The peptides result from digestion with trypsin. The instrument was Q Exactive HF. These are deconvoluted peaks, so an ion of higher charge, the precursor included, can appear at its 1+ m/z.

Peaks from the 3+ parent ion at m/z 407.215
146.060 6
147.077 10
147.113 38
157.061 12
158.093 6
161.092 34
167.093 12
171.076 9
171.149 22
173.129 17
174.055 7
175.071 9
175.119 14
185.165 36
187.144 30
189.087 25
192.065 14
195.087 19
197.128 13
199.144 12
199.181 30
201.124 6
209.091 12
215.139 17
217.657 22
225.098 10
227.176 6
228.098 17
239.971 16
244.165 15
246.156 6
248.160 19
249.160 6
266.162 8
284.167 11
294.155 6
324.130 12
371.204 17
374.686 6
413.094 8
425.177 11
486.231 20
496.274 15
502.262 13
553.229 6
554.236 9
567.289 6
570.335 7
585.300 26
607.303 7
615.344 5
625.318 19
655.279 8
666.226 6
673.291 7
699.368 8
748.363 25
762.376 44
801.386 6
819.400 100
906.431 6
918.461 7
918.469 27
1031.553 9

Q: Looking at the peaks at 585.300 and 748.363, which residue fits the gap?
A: The gap equals 163.063 and corresponds to tyrosine (Y), which has a residue mass of 163.063.

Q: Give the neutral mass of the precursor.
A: Multiplying (m/z − 1.00728) by 3 gives a neutral mass of 1218.623 Da.

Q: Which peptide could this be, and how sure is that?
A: {"LLSSAYVDSHK": 0.99}

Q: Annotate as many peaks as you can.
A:
147.11	y(1)
199.18	a(2)
227.18	b(2)
266.16	y(2)-H2O
371.20	y(3)
374.69	y(6)++
486.23	y(4)
567.29	y(5)-H2O
585.30	y(5)
748.36	y(6)
801.39	y(7)-H2O
819.40	y(7)
906.43	y(8)
918.46	b(9)-H2O

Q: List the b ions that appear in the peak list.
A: b2.

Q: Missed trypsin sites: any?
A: It has none.

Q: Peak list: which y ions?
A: y1, y3, y4, y5, y6, y7 and y8.